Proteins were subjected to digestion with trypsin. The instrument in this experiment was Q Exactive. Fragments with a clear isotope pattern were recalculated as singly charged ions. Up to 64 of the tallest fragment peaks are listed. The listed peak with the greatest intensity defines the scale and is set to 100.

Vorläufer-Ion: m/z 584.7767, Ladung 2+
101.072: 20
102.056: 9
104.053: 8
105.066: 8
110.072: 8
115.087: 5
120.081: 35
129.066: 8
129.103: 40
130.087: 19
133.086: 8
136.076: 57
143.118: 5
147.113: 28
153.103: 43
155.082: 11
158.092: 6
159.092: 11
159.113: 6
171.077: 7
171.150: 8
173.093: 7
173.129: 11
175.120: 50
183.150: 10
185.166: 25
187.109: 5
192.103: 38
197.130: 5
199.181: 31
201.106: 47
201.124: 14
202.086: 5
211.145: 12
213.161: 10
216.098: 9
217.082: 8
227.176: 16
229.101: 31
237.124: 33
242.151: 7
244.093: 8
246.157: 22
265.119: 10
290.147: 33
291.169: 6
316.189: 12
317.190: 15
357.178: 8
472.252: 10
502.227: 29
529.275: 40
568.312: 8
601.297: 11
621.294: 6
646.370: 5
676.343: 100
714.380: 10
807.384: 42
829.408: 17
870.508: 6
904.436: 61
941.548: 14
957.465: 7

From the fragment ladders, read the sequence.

Precursor m/z = 584.7767, charge = 2+, neutral mass = 1167.539 Da.

The y ions, taken from the C-terminus, build up from water plus a proton (19.018):
y1 175.120: +156.102 = R
y2 246.157: +71.037 = A
y4 472.252: +226.095 = a mass that would fit E + P
y5 529.275: +57.023 = G
y6 676.343: +147.068 = F
y7 807.384: +131.041 = M
y8 904.436: +97.052 = P
Last y -> MH+ (whole peptide): 264.11 = a mass that would fit T + Y

From these steps alone: [264.11 Da]PMFG[226.095 Da]AR.

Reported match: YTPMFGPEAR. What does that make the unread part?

264.11 Da is YT, whose residues add up to 264.111.
226.095 Da is PE, whose residues add up to 226.095.
The peptide's calculated mass is 1167.538 Da.

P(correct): 0.99
Peaks accounted for: imm E 102.06, imm M 104.05, imm F 120.08, imm Y 136.08, y1-NH3 158.09, y1 175.12, a2 237.12, y2 246.16, b2 265.12, y4 472.25, y5 529.28, y6 676.34, y7 807.38, y8 904.44